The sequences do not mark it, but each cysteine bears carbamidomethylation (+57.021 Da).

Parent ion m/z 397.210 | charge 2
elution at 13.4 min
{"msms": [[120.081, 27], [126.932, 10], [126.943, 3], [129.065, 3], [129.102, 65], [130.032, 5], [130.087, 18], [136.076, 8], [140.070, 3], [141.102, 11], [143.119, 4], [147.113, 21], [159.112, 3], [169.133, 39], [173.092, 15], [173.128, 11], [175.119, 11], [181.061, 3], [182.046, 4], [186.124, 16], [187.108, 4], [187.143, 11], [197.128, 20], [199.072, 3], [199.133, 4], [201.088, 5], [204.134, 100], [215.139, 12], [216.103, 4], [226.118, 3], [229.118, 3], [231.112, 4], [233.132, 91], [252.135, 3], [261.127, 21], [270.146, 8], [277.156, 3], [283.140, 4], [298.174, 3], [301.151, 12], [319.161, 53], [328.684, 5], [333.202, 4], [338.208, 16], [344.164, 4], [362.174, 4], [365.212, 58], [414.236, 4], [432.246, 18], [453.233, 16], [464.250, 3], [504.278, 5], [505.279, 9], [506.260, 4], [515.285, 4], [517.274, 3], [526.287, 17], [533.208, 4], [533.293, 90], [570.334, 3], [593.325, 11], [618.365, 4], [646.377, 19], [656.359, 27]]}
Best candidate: M[Oxidation]ITIDGK
Confidence: confident, 99%
Share of listed intensity explained: 68%; Measured neutral mass: 792.405 Da
Ion assignments: 147.113 (y(1)), 204.134 (y(2)), 319.161 (y(3)), 432.246 (y(4)), 533.293 (y(5)), 646.377 (y(6)), 261.127 (b(2)), 362.174 (b(3)), 129.102 (y(1)-H2O), 130.087 (y(1)-NH3), 186.124 (y(2)-H2O), 187.108 (y(2)-NH3), 301.151 (y(3)-H2O), 414.236 (y(4)-H2O), 515.285 (y(5)-H2O), 197.128 (b(2)-CH4SO), 298.174 (b(3)-CH4SO), 344.164 (b(3)-H2O), 526.287 (b(5)-CH4SO), 233.132 (a(2)), 365.212 (p-CH4SO++), 187.143 (IT-CO internal), 215.139 (IT internal), 229.118 (ID internal)

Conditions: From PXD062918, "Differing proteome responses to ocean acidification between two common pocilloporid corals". Sample source (organism): Stylophora pistillata. Experimental condition: material: whole body tissue; treatment: seawater pCO2 ~940 ppm; time: 62 days; medium: seawater at 28 C; method: Q Exactive HF, label-free. Digest: trypsin. Ions fragmented via HCD.